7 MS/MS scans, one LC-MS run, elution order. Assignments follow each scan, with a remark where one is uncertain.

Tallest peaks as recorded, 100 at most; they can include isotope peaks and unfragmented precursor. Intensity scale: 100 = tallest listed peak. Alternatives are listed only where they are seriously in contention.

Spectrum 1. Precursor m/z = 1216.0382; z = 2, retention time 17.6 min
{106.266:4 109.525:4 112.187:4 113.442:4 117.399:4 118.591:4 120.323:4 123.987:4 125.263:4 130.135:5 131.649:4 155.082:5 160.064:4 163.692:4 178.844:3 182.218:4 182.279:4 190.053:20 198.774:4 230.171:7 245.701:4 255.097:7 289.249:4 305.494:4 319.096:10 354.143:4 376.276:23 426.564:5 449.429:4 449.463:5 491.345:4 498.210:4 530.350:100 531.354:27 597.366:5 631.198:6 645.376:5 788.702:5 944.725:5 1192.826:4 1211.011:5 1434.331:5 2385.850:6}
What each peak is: [(130.135, "tag reporter"), (155.082, "internal PG"), (190.053, "b1"), (230.171, "cleaved tag"), (255.097, "b2-CH4SO"), (319.096, "b2"), (376.276, "y1"), (530.350, "y3"), (531.354, "y3 M+1"), (631.198, "b6-NH3"), (645.376, "y4")]
Possible identities:
1. (+42.01)-M(+15.99)EANGSPGTSGSANDSQHDPGK(+229.16)	toss-up

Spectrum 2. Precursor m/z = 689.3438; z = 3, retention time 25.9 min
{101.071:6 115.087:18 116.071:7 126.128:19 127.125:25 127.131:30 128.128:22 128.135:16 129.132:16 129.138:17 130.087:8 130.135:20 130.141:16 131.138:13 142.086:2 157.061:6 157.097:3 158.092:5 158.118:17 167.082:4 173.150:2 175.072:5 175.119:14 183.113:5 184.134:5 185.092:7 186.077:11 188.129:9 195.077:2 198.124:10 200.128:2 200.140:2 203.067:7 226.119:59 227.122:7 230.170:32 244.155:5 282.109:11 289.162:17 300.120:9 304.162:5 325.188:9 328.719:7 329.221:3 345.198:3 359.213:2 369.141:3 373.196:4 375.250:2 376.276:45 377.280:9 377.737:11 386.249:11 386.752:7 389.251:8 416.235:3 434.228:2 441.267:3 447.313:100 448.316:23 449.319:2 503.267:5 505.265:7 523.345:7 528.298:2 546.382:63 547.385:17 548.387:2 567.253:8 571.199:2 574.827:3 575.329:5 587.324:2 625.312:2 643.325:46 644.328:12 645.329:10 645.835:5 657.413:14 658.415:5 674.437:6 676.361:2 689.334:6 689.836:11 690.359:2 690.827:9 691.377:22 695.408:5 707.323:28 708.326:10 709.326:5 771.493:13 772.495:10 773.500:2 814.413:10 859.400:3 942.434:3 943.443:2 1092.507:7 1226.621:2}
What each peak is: [(101.071, "Q immonium"), (126.128, "tag reporter"), (127.125, "tag reporter"), (127.131, "tag reporter"), (128.128, "tag reporter"), (128.135, "tag reporter"), (129.132, "tag reporter"), (129.138, "tag reporter"), (130.135, "tag reporter"), (130.141, "tag reporter"), (131.138, "tag reporter"), (230.170, "cleaved tag"), (282.109, "internal SDP-H2O"), (300.120, "internal SDP"), (325.188, "internal PQV"), (376.276, "y1"), (377.280, "y1 M+1"), (377.737, "y5-NH3^2"), (386.249, "y5^2"), (386.752, "y5^2 M+1"), (434.228, "b2"), (441.267, "b3-CH4SO"), (447.313, "y2"), (448.316, "y2 M+1"), (449.319, "y2 M+2"), (505.265, "b3"), (528.298, "b4-CH4SO"), (546.382, "y3"), (547.385, "y3 M+1"), (548.387, "y3 M+2"), (643.325, "b5-CH4SO"), (644.328, "b5-CH4SO M+1"), (645.329, "b5-CH4SO M+2"), (657.413, "y4-NH3"), (658.415, "y4-NH3 M+1"), (674.437, "y4"), (707.323, "b5"), (708.326, "b5 M+1"), (709.326, "b5 M+2"), (771.493, "y5"), (772.495, "y5 M+1"), (773.500, "y5 M+2"), (942.434, "b8-CH4SO"), (943.443, "b8-CH4SO M+1")]
Possible identities:
1. (+229.16)-M(+15.99)GASDPSDSSDPQVAK(+229.16)	near certain
Mods: a TMT 6/10/11-plex tag on the N-terminus, oxidation on M1 and a TMT 6/10/11-plex tag on K16; Theoretical neutral mass: 2065.0039 Da; Intensity explained: 65%; Species: Mus musculus

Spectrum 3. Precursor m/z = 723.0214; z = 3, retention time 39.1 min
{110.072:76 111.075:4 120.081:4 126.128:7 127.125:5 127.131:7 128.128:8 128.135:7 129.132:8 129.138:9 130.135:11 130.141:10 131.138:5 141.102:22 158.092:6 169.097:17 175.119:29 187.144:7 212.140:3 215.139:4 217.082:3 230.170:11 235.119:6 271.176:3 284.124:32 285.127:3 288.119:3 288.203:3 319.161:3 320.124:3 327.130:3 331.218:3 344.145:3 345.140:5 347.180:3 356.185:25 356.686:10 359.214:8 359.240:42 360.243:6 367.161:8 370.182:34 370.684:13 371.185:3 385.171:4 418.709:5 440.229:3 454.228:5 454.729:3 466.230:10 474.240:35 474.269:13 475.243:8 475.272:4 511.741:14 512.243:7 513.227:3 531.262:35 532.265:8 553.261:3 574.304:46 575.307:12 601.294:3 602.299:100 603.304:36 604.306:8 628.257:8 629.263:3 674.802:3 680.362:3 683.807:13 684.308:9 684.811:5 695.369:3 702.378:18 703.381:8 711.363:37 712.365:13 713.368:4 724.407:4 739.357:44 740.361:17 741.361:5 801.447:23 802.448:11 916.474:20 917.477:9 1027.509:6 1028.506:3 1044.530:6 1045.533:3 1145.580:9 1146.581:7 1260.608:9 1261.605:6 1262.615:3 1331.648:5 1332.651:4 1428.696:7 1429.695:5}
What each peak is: [(110.072, "H immonium"), (111.075, "H immonium M+1"), (126.128, "tag reporter"), (127.125, "tag reporter"), (127.131, "tag reporter"), (128.128, "tag reporter"), (128.135, "tag reporter"), (129.132, "tag reporter"), (129.138, "tag reporter"), (130.135, "tag reporter"), (130.141, "tag reporter"), (131.138, "tag reporter"), (141.102, "internal PA-CO"), (158.092, "y1-NH3"), (169.097, "internal PA"), (175.119, "y1"), (217.082, "internal DT"), (230.170, "cleaved tag"), (235.119, "internal HP"), (271.176, "y2-NH3"), (284.124, "internal PAD"), (285.127, "internal PAD M+1"), (288.119, "internal ADT"), (288.203, "y2"), (327.130, "internal DTQ-H2O"), (331.218, "a1"), (344.145, "internal VED"), (345.140, "internal DTQ"), (359.214, "b1"), (359.240, "y3"), (360.243, "y3 M+1"), (370.182, "b5^2"), (370.684, "b5^2 M+1"), (371.185, "b5^2 M+2"), (385.171, "internal PADT"), (418.709, "b6^2"), (454.228, "b7^2"), (454.729, "b7^2 M+1"), (474.240, "b2"), (474.269, "y4"), (475.243, "b2 M+1"), (475.272, "y4 M+1"), (511.741, "b8^2"), (512.243, "b8^2 M+1"), (513.227, "internal PADTQ"), (531.262, "b3"), (532.265, "b3 M+1"), (553.261, "b9-H2O^2"), (574.304, "a4"), (575.307, "a4 M+1"), (602.299, "b4"), (603.304, "b4 M+1"), (604.306, "b4 M+2"), (628.257, "internal PADTQD"), (629.263, "internal PADTQD M+1"), (674.802, "b11-H2O^2"), (683.807, "b11^2"), (684.308, "b11^2 M+1"), (684.811, "b11^2 M+2"), (702.378, "y6"), (703.381, "y6 M+1"), (711.363, "a5"), (712.365, "a5 M+1"), (713.368, "a5 M+2"), (739.357, "b5"), (740.361, "b5 M+1"), (741.361, "b5 M+2"), (801.447, "y7"), (802.448, "y7 M+1"), (916.474, "y8"), (917.477, "y8 M+1"), (1027.509, "y9-NH3"), (1028.506, "y9-NH3 M+1"), (1044.530, "y9"), (1045.533, "y9 M+1"), (1145.580, "y10"), (1146.581, "y10 M+1"), (1260.608, "y11"), (1261.605, "y11 M+1"), (1262.615, "y11 M+2"), (1331.648, "y12"), (1332.651, "y12 M+1"), (1428.696, "y13"), (1429.695, "y13 M+1")]
Possible identities:
1. (+229.16)-EDGAHPADTQDVVEDALR	near certain
Mods: a TMT 6/10/11-plex tag on the N-terminus; Theoretical neutral mass: 2166.0392 Da; Intensity explained: 92%; Species: Mus musculus

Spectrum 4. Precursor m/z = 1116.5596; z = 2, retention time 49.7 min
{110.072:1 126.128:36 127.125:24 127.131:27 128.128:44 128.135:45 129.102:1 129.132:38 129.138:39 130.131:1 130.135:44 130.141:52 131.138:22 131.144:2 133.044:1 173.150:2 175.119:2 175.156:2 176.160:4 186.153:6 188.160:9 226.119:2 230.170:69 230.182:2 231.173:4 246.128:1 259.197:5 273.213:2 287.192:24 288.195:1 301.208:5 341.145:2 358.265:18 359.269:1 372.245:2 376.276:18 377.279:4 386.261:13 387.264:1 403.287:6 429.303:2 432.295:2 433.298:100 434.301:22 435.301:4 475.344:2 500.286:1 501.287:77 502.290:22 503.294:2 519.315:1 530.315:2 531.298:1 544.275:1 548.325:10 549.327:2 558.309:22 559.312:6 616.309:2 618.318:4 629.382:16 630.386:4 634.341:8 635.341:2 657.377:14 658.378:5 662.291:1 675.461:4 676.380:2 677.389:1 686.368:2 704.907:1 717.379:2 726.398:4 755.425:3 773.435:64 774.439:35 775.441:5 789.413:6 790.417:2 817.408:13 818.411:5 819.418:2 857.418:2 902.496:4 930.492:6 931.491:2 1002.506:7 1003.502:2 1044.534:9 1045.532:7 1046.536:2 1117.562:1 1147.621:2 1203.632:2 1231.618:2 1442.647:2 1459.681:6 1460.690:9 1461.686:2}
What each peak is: [(126.128, "tag reporter"), (127.125, "tag reporter"), (127.131, "tag reporter"), (128.128, "tag reporter"), (128.135, "tag reporter"), (129.132, "tag reporter"), (129.138, "tag reporter"), (130.131, "tag reporter"), (130.135, "tag reporter"), (130.141, "tag reporter"), (131.138, "tag reporter"), (131.144, "tag reporter"), (133.044, "C(cam) immonium"), (226.119, "internal PQ"), (230.170, "cleaved tag"), (231.173, "cleaved tag M+1"), (259.197, "a1"), (287.192, "b1"), (288.195, "b1 M+1"), (341.145, "internal DPQ"), (358.265, "a2"), (359.269, "a2 M+1"), (376.276, "y1"), (377.279, "y1 M+1"), (386.261, "b2"), (387.264, "b2 M+1"), (433.298, "y2"), (434.301, "y2 M+1"), (435.301, "y2 M+2"), (501.287, "b3"), (502.290, "b3 M+1"), (503.294, "b3 M+2"), (530.315, "y3-H2O"), (531.298, "y3-NH3"), (548.325, "y3"), (549.327, "y3 M+1"), (558.309, "b4"), (559.312, "b4 M+1"), (629.382, "a5"), (630.386, "a5 M+1"), (657.377, "b5"), (658.378, "b5 M+1"), (676.380, "y4"), (677.389, "y4 M+1"), (755.425, "y5-H2O"), (773.435, "y5"), (774.439, "y5 M+1"), (775.441, "y5 M+2"), (789.413, "a6"), (790.417, "a6 M+1"), (817.408, "b6"), (818.411, "b6 M+1"), (819.418, "b6 M+2"), (857.418, "y14-H2O^2"), (902.496, "a7"), (930.492, "b7"), (931.491, "b7 M+1"), (1002.506, "y8"), (1003.502, "y8 M+1"), (1044.534, "b8"), (1045.532, "b8 M+1"), (1046.536, "b8 M+2"), (1442.647, "b12-NH3"), (1459.681, "b12"), (1460.690, "b12 M+1"), (1461.686, "b12 M+2")]
Possible identities:
1. (+229.16)-GVDGVC(+57.02)LNWGGDPQDGK(+229.16)	near certain
Mods: a TMT 6/10/11-plex tag on the N-terminus, carbamidomethylation on C6 and a TMT 6/10/11-plex tag on K17; Theoretical neutral mass: 2231.1047 Da; Intensity explained: 92%; Species: Mus musculus

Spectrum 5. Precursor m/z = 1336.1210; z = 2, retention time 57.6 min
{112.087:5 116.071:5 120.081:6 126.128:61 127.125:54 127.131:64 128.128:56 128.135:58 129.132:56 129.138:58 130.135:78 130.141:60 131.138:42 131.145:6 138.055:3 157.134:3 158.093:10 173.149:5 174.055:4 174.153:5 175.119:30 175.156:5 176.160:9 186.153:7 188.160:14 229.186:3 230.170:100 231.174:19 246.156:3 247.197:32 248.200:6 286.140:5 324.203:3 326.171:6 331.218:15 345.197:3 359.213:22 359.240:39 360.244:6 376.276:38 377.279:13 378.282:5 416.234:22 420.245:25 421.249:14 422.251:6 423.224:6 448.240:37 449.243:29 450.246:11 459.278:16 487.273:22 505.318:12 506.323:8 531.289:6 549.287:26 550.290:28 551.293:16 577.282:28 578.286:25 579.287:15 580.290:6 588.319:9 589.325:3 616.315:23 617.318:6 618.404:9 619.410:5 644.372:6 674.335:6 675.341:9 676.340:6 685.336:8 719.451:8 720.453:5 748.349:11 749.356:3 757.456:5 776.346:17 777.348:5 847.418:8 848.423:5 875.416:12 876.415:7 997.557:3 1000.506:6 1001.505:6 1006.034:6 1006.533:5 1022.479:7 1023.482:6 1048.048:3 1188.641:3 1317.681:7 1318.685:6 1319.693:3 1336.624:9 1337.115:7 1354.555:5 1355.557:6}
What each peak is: [(112.087, "R-NH3 immonium"), (120.081, "F immonium"), (126.128, "tag reporter"), (127.125, "tag reporter"), (127.131, "tag reporter"), (128.128, "tag reporter"), (128.135, "tag reporter"), (129.132, "tag reporter"), (129.138, "tag reporter"), (130.135, "tag reporter"), (130.141, "tag reporter"), (131.138, "tag reporter"), (131.145, "tag reporter"), (158.093, "y1-NH3"), (175.119, "y1"), (230.170, "cleaved tag"), (231.174, "cleaved tag M+1"), (246.156, "y2"), (286.140, "internal LGD"), (331.218, "a1"), (359.213, "b1"), (359.240, "y3"), (360.244, "y3 M+1"), (416.234, "b2"), (459.278, "a3"), (487.273, "b3"), (531.289, "y5"), (588.319, "a4"), (589.325, "a4 M+1"), (616.315, "b4"), (617.318, "b4 M+1"), (644.372, "y6"), (748.349, "a5"), (749.356, "a5 M+1"), (757.456, "y7"), (776.346, "b5"), (777.348, "b5 M+1"), (847.418, "a6"), (848.423, "a6 M+1"), (875.416, "b6"), (876.415, "b6 M+1"), (1022.479, "b7"), (1023.482, "b7 M+1"), (1188.641, "y11"), (1317.681, "y12"), (1318.685, "y12 M+1"), (1319.693, "y12 M+2"), (1354.555, "b10"), (1355.557, "b10 M+1")]
Possible identities:
1. (+229.16)-EGAEC(+57.02)VFC(+57.02)GDEC(+57.02)TGLLLGDLAR	near certain
Mods: a TMT 6/10/11-plex tag on the N-terminus, carbamidomethylation on C5, carbamidomethylation on C8 and carbamidomethylation on C12; Theoretical neutral mass: 2670.2291 Da; Intensity explained: 66%; Species: Mus musculus

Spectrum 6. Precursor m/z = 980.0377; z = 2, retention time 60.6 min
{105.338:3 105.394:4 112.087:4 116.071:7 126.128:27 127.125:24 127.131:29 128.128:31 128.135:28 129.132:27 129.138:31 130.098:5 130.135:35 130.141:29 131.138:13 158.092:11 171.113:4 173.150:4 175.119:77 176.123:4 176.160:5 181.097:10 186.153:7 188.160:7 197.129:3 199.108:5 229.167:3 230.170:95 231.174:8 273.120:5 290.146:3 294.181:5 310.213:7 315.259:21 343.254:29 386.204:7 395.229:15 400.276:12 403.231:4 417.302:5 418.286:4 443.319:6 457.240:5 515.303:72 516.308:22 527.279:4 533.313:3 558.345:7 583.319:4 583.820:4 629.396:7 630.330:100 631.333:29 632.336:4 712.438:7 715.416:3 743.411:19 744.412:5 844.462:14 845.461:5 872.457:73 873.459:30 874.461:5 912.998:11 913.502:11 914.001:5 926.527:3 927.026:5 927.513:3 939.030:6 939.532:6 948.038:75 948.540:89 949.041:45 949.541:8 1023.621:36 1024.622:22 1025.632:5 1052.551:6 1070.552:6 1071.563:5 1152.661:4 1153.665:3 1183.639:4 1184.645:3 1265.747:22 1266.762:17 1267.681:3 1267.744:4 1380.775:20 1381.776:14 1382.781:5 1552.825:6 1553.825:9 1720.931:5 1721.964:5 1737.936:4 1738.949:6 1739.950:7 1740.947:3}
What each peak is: [(112.087, "R-NH3 immonium"), (126.128, "tag reporter"), (127.125, "tag reporter"), (127.131, "tag reporter"), (128.128, "tag reporter"), (128.135, "tag reporter"), (129.132, "tag reporter"), (129.138, "tag reporter"), (130.135, "tag reporter"), (130.141, "tag reporter"), (131.138, "tag reporter"), (158.092, "y1-NH3"), (171.113, "internal PT-CO"), (175.119, "y1"), (176.123, "y1 M+1"), (181.097, "internal PT-H2O"), (199.108, "internal PT"), (230.170, "cleaved tag"), (231.174, "cleaved tag M+1"), (273.120, "y2-NH3"), (290.146, "y2"), (315.259, "a1"), (343.254, "b1"), (386.204, "y3-NH3"), (400.276, "b2"), (403.231, "y3"), (515.303, "b3"), (516.308, "b3 M+1"), (629.396, "y5"), (630.330, "b4"), (631.333, "b4 M+1"), (632.336, "b4 M+2"), (712.438, "y6-CH4SO"), (715.416, "a5"), (743.411, "b5"), (744.412, "b5 M+1"), (844.462, "a6"), (845.461, "a6 M+1"), (872.457, "b6"), (873.459, "b6 M+1"), (874.461, "b6 M+2"), (948.038, "parent-CH4SO^2"), (948.540, "parent-CH4SO^2 M+1"), (949.041, "parent-CH4SO^2 M+2"), (949.541, "parent-CH4SO^2 M+3"), (1023.621, "y9-CH4SO"), (1024.622, "y9-CH4SO M+1"), (1025.632, "y9-CH4SO M+2"), (1052.551, "b8-H2O"), (1070.552, "b8"), (1071.563, "b8 M+1"), (1152.661, "y10-CH4SO"), (1153.665, "y10-CH4SO M+1"), (1183.639, "b9"), (1184.645, "b9 M+1"), (1265.747, "y11-CH4SO"), (1380.775, "y12-CH4SO"), (1381.776, "y12-CH4SO M+1"), (1382.781, "y12-CH4SO M+2"), (1552.825, "y14-CH4SO"), (1553.825, "y14-CH4SO M+1")]
Possible identities:
1. (+229.16)-LGDDLEPTLM(+15.99)LLLDR	near certain
Mods: a TMT 6/10/11-plex tag on the N-terminus and oxidation on M10; Theoretical neutral mass: 1958.0597 Da; Intensity explained: 86%; Species: Mus musculus

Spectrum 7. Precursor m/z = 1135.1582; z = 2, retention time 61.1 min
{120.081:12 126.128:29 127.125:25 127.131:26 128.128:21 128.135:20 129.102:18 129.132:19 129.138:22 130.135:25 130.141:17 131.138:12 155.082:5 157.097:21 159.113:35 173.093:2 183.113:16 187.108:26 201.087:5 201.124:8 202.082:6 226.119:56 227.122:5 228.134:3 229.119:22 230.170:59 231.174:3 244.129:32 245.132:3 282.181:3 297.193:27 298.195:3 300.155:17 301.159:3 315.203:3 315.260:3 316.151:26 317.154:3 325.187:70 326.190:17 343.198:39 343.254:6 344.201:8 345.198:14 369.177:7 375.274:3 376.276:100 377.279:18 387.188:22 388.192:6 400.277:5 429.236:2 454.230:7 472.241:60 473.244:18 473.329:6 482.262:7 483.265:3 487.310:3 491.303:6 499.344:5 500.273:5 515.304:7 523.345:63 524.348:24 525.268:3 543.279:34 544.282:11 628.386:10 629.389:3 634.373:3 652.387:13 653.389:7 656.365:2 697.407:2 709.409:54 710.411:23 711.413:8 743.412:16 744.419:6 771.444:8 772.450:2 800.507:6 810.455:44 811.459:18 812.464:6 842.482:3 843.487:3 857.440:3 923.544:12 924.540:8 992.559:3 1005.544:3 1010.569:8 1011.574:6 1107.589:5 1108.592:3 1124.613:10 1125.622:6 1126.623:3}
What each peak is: [(126.128, "tag reporter"), (127.125, "tag reporter"), (127.131, "tag reporter"), (128.128, "tag reporter"), (128.135, "tag reporter"), (129.132, "tag reporter"), (129.138, "tag reporter"), (130.135, "tag reporter"), (130.141, "tag reporter"), (131.138, "tag reporter"), (230.170, "cleaved tag"), (231.174, "cleaved tag M+1"), (345.198, "b1"), (376.276, "y1"), (377.279, "y1 M+1"), (487.310, "a3"), (491.303, "y2"), (515.304, "b3"), (628.386, "b4"), (629.389, "b4 M+1"), (656.365, "y10-NH3^2"), (743.412, "b5"), (744.419, "b5 M+1"), (800.507, "y5"), (842.482, "b6"), (843.487, "b6 M+1"), (923.544, "b7-H2O"), (924.540, "b7-H2O M+1")]
Possible identities:
1. (+229.16)-DGLLDVVEALQSPLVDK(+229.16)	near certain
Mods: a TMT 6/10/11-plex tag on the N-terminus and a TMT 6/10/11-plex tag on K17; Theoretical neutral mass: 2268.2983 Da; Intensity explained: 32%; Species: Mus musculus

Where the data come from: The sample comes from Mus musculus. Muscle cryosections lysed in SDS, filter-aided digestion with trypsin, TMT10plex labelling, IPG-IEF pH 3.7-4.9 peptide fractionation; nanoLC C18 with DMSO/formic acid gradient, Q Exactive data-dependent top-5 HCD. Sample details: strain: C57BL/6 background; material: tibialis anterior muscle; health: mixed: healthy and Duchenne muscular dystrophy models; time: 80 weeks of age; multiplexed genotypes: wild type, mdx, mdx52 (3 mice each); fraction: IEF fraction 07. Protease used: trypsin. Data were collected with HCD fragmentation on Q Exactive.